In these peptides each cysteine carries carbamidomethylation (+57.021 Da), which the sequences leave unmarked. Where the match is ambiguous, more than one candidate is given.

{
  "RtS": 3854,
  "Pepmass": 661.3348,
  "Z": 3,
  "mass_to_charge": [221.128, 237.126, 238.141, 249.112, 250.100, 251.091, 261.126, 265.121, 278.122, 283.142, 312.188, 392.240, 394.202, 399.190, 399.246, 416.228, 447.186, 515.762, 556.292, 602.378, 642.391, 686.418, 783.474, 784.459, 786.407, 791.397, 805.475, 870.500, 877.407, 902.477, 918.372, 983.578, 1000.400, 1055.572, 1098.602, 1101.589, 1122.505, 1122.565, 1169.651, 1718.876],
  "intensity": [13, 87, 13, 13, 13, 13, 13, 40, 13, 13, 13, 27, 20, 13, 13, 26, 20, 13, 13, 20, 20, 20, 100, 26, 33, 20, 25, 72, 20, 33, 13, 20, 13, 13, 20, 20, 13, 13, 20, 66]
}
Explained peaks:
686.418,y(7)
783.474,y(8) +P
392.240,y(8) 2+
870.500,y(9) +S
983.578,y(10) +L
1098.602,y(11) +D
1169.651,y(12) +A
265.121,b(2) +TY
237.126,a(2)
Candidate peptides:
* TYFSQWADLSPGSAPVKK	high
Modifications: none
Molecular formula: C92H136N22O27
Calculated monoisotopic mass: 1980.9945 Da
Error: -6.0 ppm
Neutral mass: 1980.983 Da

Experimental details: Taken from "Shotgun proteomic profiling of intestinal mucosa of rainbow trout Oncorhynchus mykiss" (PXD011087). Sample origin: Oncorhynchus mykiss. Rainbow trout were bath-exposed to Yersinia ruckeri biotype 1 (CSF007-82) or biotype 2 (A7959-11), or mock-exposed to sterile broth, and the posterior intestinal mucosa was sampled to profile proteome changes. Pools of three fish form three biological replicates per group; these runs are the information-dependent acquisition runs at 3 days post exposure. Sample details: material: posterior intestinal mucosa; treatment: mock exposure (sterile tryptic soya broth); time: 3 days post exposure; extract: FASP tryptic digest. Enzyme used for proteolysis: trypsin. Acquisition was done on TripleTOF 5600.